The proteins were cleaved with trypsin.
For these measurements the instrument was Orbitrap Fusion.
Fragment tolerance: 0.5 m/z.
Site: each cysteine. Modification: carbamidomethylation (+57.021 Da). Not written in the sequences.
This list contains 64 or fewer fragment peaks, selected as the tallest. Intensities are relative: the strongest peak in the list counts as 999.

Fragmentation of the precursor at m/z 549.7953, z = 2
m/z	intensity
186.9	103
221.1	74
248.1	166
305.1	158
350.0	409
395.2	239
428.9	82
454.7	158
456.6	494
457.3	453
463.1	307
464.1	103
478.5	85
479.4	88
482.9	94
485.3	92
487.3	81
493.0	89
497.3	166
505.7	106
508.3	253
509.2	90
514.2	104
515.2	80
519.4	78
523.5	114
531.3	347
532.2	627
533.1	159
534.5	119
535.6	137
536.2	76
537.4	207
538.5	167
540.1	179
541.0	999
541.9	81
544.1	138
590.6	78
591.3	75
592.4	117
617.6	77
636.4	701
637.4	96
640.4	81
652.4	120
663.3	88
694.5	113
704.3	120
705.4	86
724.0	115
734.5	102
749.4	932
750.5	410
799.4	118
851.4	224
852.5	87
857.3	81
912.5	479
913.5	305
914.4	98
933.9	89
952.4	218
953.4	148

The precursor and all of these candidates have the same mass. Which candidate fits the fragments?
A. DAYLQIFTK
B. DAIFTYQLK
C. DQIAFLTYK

A fits best. Matched b and y ion counts: 14 for A, 6 for B and 1 for C.

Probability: 0.99
Fragment annotation:
248.1 → y2
350.0 → b3
395.2 → y3
456.6 → y7^2+
463.1 → b4
464.1 → b4 13C
508.3 → y4
509.2 → y4 13C
541.0 → prec-H2O^2+
591.3 → b5
636.4 → y5
637.4 → y5 13C
704.3 → b6
749.4 → y6
750.5 → y6 13C
851.4 → b7
852.5 → b7 13C
912.5 → y7
913.5 → y7 13C
952.4 → b8
953.4 → b8 13C